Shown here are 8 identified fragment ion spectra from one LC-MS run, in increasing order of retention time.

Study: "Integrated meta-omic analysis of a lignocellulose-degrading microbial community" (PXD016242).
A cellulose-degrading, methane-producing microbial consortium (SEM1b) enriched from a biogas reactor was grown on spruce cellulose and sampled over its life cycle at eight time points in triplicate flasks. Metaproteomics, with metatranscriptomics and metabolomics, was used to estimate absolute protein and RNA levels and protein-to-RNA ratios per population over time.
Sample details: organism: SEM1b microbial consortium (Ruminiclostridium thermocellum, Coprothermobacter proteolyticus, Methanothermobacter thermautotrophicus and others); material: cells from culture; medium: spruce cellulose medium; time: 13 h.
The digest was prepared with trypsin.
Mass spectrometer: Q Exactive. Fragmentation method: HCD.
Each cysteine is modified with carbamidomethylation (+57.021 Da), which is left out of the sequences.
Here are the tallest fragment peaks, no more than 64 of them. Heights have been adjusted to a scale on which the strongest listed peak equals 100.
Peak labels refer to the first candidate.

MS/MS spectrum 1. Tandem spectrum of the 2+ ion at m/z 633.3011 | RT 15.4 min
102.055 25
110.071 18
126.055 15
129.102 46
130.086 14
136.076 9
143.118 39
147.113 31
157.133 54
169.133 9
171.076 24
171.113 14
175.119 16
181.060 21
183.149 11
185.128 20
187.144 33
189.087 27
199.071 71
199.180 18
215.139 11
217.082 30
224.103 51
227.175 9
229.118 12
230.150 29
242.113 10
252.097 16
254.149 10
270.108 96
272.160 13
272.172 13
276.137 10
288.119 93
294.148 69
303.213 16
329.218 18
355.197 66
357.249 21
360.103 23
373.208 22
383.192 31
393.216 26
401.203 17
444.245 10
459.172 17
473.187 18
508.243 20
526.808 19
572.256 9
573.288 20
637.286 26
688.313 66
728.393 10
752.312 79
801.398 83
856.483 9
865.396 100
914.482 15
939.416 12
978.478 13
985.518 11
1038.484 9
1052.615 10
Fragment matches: 147.113 = y(1) | 294.148 = y(2) | 393.216 = y(3) | 508.243 = y(4) | 637.286 = y(5) | 752.312 = y(6) | 865.396 = y(7) | 978.478 = y(8) | 217.082 = b(2) | 288.119 = b(3) | 401.203 = b(4) | 129.102 = y(1)-H2O | 130.086 = y(1)-NH3 | 230.150 = y(2)-CH4SO | 276.137 = y(2)-H2O | 329.218 = y(3)-CH4SO | 444.245 = y(4)-CH4SO | 573.288 = y(5)-CH4SO | 688.313 = y(6)-CH4SO | 801.398 = y(7)-CH4SO | 914.482 = y(8)-CH4SO | 985.518 = y(9)-CH4SO | 199.071 = b(2)-H2O | 270.108 = b(3)-H2O | 383.192 = b(4)-H2O | 102.055 = a(1) | 189.087 = a(2) | 373.208 = a(4) | 157.133 = internal AI-CO | 185.128 = internal AI | 199.180 = internal II-CO | 227.175 = internal II | 229.118 = internal ID | 254.149 = internal SAI-H2O | 272.160 = internal SAI | 360.103 = internal DED | 459.172 = internal DEDV | 473.187 = internal IDED
Plausible peptides:
1) ESAIIDEDVM(ox)K | 0.99
Chemical formula: C52H88N12O22S
Monoisotopic mass: 1264.5857 Da
Source protein: Acetate kinase (ackA, O52594)
Location: 101-111
Taxon: Acetivibrio thermocellus
Measured neutral mass: 1264.588 Da
Stretches of unproven order: E1-S2

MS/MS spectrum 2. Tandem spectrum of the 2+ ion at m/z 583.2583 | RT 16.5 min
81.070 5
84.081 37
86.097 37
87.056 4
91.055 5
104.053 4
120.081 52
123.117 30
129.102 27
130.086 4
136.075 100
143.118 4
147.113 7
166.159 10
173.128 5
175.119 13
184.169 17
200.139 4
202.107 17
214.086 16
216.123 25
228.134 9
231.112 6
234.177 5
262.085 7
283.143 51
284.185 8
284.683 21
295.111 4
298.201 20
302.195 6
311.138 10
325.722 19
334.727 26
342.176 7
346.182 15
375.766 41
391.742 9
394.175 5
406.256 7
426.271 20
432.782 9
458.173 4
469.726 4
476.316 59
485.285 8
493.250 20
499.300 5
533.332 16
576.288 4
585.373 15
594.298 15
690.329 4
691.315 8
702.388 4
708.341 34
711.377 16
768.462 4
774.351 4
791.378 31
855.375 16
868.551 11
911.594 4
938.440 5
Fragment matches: 175.119 = y(1) | 346.182 = y(3) | 493.250 = y(4) | 594.298 = y(5) | 708.341 = y(6) | 855.375 = y(7) | 311.138 = b(2) | 458.173 = b(3) | 576.288 = y(5)-H2O | 690.329 = y(6)-H2O | 691.315 = y(6)-NH3 | 791.378 = y(7)-CH4SO | 938.440 = y(8)-CH4SO | 394.175 = b(3)-CH4SO | 283.143 = a(2) | 87.056 = N immonium | 104.053 = M immonium | 120.081 = F immonium | 136.075 = Y immonium
Plausible peptides:
1) YFM(ox)NTFGNR | 0.99
Chemical formula: C52H72N14O15S
Monoisotopic mass: 1164.5022 Da
Source protein: Acetylornithine aminotransferase (argD, A3DGK8)
Location: 13-21
Taxon: Acetivibrio thermocellus
Measured neutral mass: 1164.502 Da
Stretches of unproven order: Y1-F2, G7-N8

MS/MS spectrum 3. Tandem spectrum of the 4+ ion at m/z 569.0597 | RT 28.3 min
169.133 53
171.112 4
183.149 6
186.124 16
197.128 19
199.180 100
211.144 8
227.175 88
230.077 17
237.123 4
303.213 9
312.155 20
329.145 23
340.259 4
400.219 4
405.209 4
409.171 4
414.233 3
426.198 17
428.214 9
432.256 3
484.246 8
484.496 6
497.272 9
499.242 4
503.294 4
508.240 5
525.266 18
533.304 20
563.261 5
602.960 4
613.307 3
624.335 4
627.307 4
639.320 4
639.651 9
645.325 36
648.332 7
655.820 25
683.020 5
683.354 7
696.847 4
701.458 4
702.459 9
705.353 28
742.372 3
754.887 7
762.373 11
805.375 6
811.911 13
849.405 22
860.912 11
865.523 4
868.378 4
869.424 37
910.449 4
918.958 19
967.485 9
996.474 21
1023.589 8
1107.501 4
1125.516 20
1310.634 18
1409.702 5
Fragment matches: 303.213 = y(2) | 432.256 = y(3) | 533.304 = y(4) | 648.332 = y(5) | 762.373 = y(6) | 849.405 = y(7) | 996.474 = y(8) | 1125.516 = y(9) | 563.261 = y(9)++ | 627.307 = y(10)++ | 1310.634 = y(11) | 655.820 = y(11)++ | 1409.702 = y(12) | 705.353 = y(12)++ | 754.887 = y(13)++ | 811.911 = y(14)++ | 869.424 = y(15)++ | 918.958 = y(16)++ | 967.485 = y(17)++ | 645.325 = y(17)+++ | 484.246 = y(17)++++ | 683.020 = y(18)+++ | 227.175 = b(2) | 340.259 = b(3) | 1107.501 = y(9)-H2O | 696.847 = y(12)-NH3++ | 860.912 = y(15)-NH3++ | 910.449 = y(16)-NH3++ | 199.180 = a(2) | 169.133 = internal PV-CO | 183.149 = internal LP-CO | 186.124 = internal GK | 197.128 = internal PV | 211.144 = internal LP | 230.077 = internal DN | 312.155 = internal PVD | 329.145 = internal VDN | 414.233 = internal VGKE | 426.198 = internal PVDN | 428.214 = internal VDNV | 525.266 = internal PVDNV | 624.335 = internal PVDNVV | 484.496 = y(17)++++ iso1 | 683.354 = y(18)+++ iso1
Plausible peptides:
1) LLLPVDNVVGKEFSNDTERK | 0.99
Chemical formula: C100H165N27O33
Monoisotopic mass: 2272.2063 Da
Source protein: Phosphoglycerate kinase (pgk, A3DBQ0)
Location: 264-283
Taxon: Acetivibrio thermocellus
Measured neutral mass: 2272.210 Da
Stretches of unproven order: R19-K20

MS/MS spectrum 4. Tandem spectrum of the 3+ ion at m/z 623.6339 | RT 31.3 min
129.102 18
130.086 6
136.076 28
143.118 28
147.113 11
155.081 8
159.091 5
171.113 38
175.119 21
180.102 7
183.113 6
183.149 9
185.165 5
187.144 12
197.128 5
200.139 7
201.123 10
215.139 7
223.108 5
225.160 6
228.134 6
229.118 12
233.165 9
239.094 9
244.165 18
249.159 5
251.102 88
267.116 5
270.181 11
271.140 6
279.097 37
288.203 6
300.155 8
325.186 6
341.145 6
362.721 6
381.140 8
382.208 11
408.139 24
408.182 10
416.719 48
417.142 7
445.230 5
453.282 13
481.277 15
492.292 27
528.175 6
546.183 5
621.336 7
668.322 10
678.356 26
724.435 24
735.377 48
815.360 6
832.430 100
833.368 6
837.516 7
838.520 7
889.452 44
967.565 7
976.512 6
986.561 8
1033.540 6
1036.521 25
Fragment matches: 175.119 = y(1) | 288.203 = y(2) | 492.292 = y(4) | 621.336 = y(5) | 678.356 = y(6) | 735.377 = y(7) | 832.430 = y(8) | 416.719 = y(8)++ | 889.452 = y(9) | 445.230 = y(9)++ | 1036.521 = y(10) | 171.113 = b(2) | 270.181 = b(3) | 833.368 = b(8) | 668.322 = b(7)-H2O | 815.360 = b(8)-H2O | 143.118 = a(2) | 155.081 = internal GP | 201.123 = internal VE-CO | 229.118 = internal VE | 300.155 = internal AVE | 341.145 = internal PGGE
Plausible peptides:
1) VAVEEGTM(ox)FGPGGEGFLR | 0.99
Chemical formula: C82H125N21O27S
Monoisotopic mass: 1867.8774 Da
Source protein: cysteine-S-conjugate beta-lyase (COPRO5265_1490, B5Y668)
Location: 352-369
Taxon: Coprothermobacter proteolyticus
Measured neutral mass: 1867.880 Da
Stretches of unproven order: V1-A2, E4-M8, G15-F16

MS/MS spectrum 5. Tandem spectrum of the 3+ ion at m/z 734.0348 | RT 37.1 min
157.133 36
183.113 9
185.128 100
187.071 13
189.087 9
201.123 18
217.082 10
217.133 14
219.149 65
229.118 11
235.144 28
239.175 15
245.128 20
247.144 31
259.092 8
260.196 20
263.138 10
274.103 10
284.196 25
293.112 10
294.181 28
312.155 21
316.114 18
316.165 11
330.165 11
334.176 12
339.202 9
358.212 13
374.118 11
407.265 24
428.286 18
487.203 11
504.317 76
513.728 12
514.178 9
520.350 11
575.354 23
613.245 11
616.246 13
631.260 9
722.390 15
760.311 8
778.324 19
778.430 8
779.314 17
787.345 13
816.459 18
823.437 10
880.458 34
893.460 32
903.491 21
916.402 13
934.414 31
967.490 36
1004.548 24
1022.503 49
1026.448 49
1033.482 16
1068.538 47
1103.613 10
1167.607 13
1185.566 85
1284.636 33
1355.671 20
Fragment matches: 260.196 = y(2) | 407.265 = y(3) | 504.317 = y(4) | 575.354 = y(5) | 722.390 = y(6) | 823.437 = y(7) | 880.458 = y(8) | 967.490 = y(9) | 1068.538 = y(10) | 1167.607 = y(11) | 247.144 = b(2) | 334.176 = b(3) | 778.324 = b(7) | 934.414 = b(9) | 1033.482 = b(10) | 816.459 = y(8)-CH4SO | 903.491 = y(9)-CH4SO | 1103.613 = y(11)-CH4SO | 316.165 = b(3)-H2O | 760.311 = b(7)-H2O | 916.402 = b(9)-H2O | 219.149 = a(2) | 274.103 = internal SEG | 316.114 = internal EGE | 358.212 = internal PFL
Plausible peptides:
1) VFSEGEEVGVVTSGTM(ox)APFLK | 0.99
Chemical formula: C98H154N22O33S
Monoisotopic mass: 2199.0769 Da
Source protein: Aminomethyltransferase (gcvT, B5Y9D5)
Location: 297-317
Taxon: Coprothermobacter proteolyticus
Measured neutral mass: 2199.083 Da
Stretches of unproven order: V1-F2, E4-E7, V8-G9, L20-K21

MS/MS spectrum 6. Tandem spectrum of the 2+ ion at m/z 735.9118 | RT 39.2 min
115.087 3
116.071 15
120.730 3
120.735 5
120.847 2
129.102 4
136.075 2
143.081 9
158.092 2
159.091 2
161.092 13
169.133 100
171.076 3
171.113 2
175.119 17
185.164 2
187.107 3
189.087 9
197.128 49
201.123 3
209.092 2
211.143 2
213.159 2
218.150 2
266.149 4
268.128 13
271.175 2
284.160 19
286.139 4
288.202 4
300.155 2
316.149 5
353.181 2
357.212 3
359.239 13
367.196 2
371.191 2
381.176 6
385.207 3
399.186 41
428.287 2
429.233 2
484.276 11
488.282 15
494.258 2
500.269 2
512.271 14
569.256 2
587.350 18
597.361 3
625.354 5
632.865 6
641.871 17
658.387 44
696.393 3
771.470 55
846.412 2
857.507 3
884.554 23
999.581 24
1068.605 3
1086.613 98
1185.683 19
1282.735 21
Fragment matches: 175.119 = y(1) | 288.202 = y(2) | 359.239 = y(3) | 488.282 = y(4) | 587.350 = y(5) | 658.387 = y(6) | 771.470 = y(7) | 884.554 = y(8) | 999.581 = y(9) | 1086.613 = y(10) | 1185.683 = y(11) | 1282.735 = y(12) | 641.871 = y(12)++ | 189.087 = b(2) | 286.139 = b(3) | 385.207 = b(4) | 158.092 = y(1)-NH3 | 271.175 = y(2)-NH3 | 1068.605 = y(10)-H2O | 632.865 = y(12)-H2O++ | 171.076 = b(2)-H2O | 268.128 = b(3)-H2O | 367.196 = b(4)-H2O | 569.256 = b(6)-H2O | 161.092 = a(2) | 357.212 = a(4) | 169.133 = internal PV-CO | 171.113 = internal AV | 187.107 = internal VS | 197.128 = internal PV | 266.149 = internal PVS-H2O | 284.160 = internal PVS | 300.155 = internal AVE | 316.149 = internal SDI | 371.191 = internal AVEA | 399.186 = internal PVSD | 429.233 = internal SDIL | 512.271 = internal PVSDI | 625.354 = internal PVSDIL
Plausible peptides:
1) STPVSDILAVEAIR | 0.99
Chemical formula: C64H111N17O22
Monoisotopic mass: 1469.8090 Da
Source protein: Iron-containing alcohol dehydrogenase (Cthe_2579, A3DIK0)
Location: 206-219
Taxon: Acetivibrio thermocellus
Measured neutral mass: 1469.809 Da
Stretches of unproven order: S1-T2

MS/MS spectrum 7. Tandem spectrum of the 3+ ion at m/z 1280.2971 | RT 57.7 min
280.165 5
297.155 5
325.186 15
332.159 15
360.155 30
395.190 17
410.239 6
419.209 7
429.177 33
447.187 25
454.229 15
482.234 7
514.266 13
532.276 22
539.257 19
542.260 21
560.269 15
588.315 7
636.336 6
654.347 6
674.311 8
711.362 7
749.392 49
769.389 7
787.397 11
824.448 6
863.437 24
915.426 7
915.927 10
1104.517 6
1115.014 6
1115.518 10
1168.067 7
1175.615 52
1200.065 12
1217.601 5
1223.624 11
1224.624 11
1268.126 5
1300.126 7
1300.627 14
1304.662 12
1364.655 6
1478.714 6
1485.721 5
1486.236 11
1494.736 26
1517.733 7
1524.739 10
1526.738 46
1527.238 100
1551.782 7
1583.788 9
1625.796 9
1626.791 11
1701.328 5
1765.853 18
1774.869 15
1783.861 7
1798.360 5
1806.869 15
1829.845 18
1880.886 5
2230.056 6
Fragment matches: 482.234 = y(4) | 539.257 = y(5) | 749.392 = y(7) | 863.437 = y(8) | 1175.615 = y(11) | 588.315 = y(11)++ | 1304.662 = y(12) | 1524.739 = y(14) | 1625.796 = y(15) | 1829.845 = y(17) | 915.426 = y(17)++ | 1115.014 = y(21)++ | 1200.065 = y(23)++ | 1300.126 = y(25)++ | 1364.655 = y(26)++ | 1526.738 = y(29)++ | 1626.791 = y(31)++ | 325.186 = b(3) | 674.311 = b(6) | 787.397 = b(7) | 1765.853 = y(17)-CH4SO | 1880.886 = y(18)-CH4SO | 1168.067 = y(23)-CH4SO++ | 1268.126 = y(25)-CH4SO++ | 1494.736 = y(29)-CH4SO++ | 1517.733 = y(29)-H2O++ | 769.389 = b(7)-H2O | 360.155 = internal PDF | 447.187 = internal PDFS | 454.229 = internal PNLE | 560.269 = internal PDFSL | 654.347 = internal PNLESL | 915.927 = y(17)++ iso1 | 1115.518 = y(21)++ iso1 | 1300.627 = y(25)++ iso1 | 1527.238 = y(29)++ iso1
Plausible peptides:
1) NLPDFSLPNLESLGLGNIDGM(ox)TGYEPSKNPLGSYGR | 0.90
Chemical formula: C168H260N44O57S
Monoisotopic mass: 3837.8520 Da
Source protein: Phosphopentomutase (deoB, A3DD83)
Location: 37-72
Taxon: Acetivibrio thermocellus
Measured neutral mass: 3837.869 Da
Stretches of unproven order: N1-P3, D4-F5, P8-L10, S12-L13, G14-L15, G16-D19, G20-M21, G23-Y24, P26-K28, P30-L31, S33-R36

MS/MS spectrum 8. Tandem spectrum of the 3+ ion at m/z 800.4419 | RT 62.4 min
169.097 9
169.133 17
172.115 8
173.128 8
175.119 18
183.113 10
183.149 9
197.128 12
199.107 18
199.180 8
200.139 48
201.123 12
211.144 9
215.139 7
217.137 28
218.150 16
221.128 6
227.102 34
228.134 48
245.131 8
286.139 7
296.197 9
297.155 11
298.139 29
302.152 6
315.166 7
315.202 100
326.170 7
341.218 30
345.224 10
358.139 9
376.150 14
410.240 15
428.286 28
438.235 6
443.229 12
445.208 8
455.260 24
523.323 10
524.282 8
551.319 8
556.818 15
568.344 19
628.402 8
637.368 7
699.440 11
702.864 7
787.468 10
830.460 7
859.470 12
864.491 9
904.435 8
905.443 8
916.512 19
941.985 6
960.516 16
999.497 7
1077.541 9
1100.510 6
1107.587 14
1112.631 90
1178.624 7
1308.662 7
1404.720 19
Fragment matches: 218.150 = y(2) | 315.202 = y(3) | 428.286 = y(4) | 628.402 = y(6) | 699.440 = y(7) | 859.470 = y(8) | 960.516 = y(9) | 1107.587 = y(10) | 1178.624 = y(11) | 1404.720 = y(13) | 702.864 = y(13)++ | 228.134 = b(2) | 341.218 = b(3) | 455.260 = b(4) | 568.344 = b(5) | 201.123 = y(2)-NH3 | 438.235 = b(4)-NH3 | 551.319 = b(5)-NH3 | 864.491 = b(9)-H2O | 200.139 = a(2) | 169.097 = internal PA | 183.149 = internal LP-CO | 199.107 = internal PE-CO | 211.144 = internal LP | 227.102 = internal PE | 298.139 = internal PEA | 315.166 = internal GGLS | 445.208 = internal PEAF
Plausible peptides:
1) NLINIGGLSLPEAFTCASLLPAK | 0.99
Chemical formula: C108H179N27O32S
Monoisotopic mass: 2398.2930 Da
Source protein: N-acetylglucosamine-6-phosphate deacetylase (nagA2, B5Y679)
Location: 322-344
Taxon: Coprothermobacter proteolyticus
Measured neutral mass: 2398.304 Da
Stretches of unproven order: N1-L2, G6-L10, P11-E12, S18-L19, A22-K23